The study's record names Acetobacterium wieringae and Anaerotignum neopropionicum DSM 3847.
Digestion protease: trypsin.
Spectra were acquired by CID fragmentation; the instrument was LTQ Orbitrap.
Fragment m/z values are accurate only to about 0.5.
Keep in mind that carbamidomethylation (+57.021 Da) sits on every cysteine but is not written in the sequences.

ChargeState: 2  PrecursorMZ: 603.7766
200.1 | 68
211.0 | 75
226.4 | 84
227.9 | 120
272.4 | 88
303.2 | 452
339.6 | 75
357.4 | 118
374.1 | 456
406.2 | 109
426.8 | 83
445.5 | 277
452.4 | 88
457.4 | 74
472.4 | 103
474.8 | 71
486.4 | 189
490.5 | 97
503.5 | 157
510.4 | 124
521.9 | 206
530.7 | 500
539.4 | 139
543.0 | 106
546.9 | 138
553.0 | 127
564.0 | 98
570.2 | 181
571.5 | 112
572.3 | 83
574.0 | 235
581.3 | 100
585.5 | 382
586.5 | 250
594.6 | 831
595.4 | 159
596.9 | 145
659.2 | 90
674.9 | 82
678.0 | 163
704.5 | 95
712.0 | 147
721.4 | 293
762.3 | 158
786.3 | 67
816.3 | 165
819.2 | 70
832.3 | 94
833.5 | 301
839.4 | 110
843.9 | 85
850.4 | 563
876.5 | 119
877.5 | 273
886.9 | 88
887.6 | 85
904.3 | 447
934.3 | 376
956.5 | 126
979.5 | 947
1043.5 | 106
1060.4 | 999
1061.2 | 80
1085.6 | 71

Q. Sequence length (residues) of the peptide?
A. Length: 10 residues.

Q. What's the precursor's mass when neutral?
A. With 1.00728 as the proton mass, (m/z − 1.00728) × 2 = 1205.539 Da.

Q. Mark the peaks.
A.
303.2  y(2)+ +RQ
374.1  y(3)+ +A
445.5  y(4)+ +A
721.4  y(6)+ +M[Oxidation]E
850.4  y(7)+ +E
979.5  y(8)+ +E
490.5  y(8)++
546.9  y(9)++ +L
357.4  b(3)+ +NLE
486.4  b(4)+ +E
762.3  b(6)+ +M[Oxidation]E
833.5  b(7)+ +A
904.3  b(8)+ +A
1060.4  b(9)+ +R
530.7  b(9)++
211.0  b(2)-NH3+
816.3  b(7)-NH3+
1043.5  b(9)-NH3+
200.1  a(2)+
594.6  prec-H2O++

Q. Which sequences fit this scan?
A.
* NLEEM[Oxidation]EAARQ, probability 99%